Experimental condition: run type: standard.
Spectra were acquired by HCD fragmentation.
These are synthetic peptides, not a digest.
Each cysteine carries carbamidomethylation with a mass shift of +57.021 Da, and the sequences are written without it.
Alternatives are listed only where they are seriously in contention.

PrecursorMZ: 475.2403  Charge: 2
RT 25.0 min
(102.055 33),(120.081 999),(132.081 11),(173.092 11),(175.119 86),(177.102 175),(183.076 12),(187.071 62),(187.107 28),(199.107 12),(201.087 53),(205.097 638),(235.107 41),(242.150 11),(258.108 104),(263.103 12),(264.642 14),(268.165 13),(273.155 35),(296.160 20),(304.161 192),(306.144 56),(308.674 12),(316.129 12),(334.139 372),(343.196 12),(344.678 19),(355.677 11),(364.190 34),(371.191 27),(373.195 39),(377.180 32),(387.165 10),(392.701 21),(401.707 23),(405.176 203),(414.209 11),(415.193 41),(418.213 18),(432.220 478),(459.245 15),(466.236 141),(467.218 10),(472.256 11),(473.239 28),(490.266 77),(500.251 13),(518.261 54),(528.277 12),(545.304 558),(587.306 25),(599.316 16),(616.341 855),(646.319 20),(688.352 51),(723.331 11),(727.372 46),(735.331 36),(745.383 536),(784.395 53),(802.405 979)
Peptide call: FGEALQER
Reliability: almost certain, 99%
Mods: none; Calculated monoisotopic mass: 948.4665 Da; Error: -0.5 ppm; Explained intensity: 95%; Order taken from the database: none
Identified fragments: 120.08: imm. F; 802.41: y7; 616.34: y5; 205.10: b2; 545.30: y4; 745.38: y6; 432.22: y3; 334.14: b3; 405.18: b4; 304.16: y2; 177.10: a2; 466.24: precursor-H2O^2; 258.11: internal QE; 175.12: y1; 490.27: a5; 187.07: internal GE; 306.14: a3; 518.26: b5; 201.09: internal EA; 784.40: y7-H2O; 727.37: y6-H2O; 415.19: y3-NH3; 373.20: y6^2; 273.16: y4^2; 364.19: y6-H2O^2; 102.06: imm. E; 377.18: a4; 371.19: internal LQE; 401.71: y7^2; 392.70: y7-H2O^2; 646.32: b6; 599.32: y5-NH3; 264.64: y4-NH3^2; 500.25: b5-H2O; 316.13: b3-H2O; 183.08: internal EA-H2O; 528.28: y4-NH3; 308.67: y5^2; 414.21: y3-H2O; 173.09: internal EA-CO; 242.15: internal LQ; 387.17: b4-H2O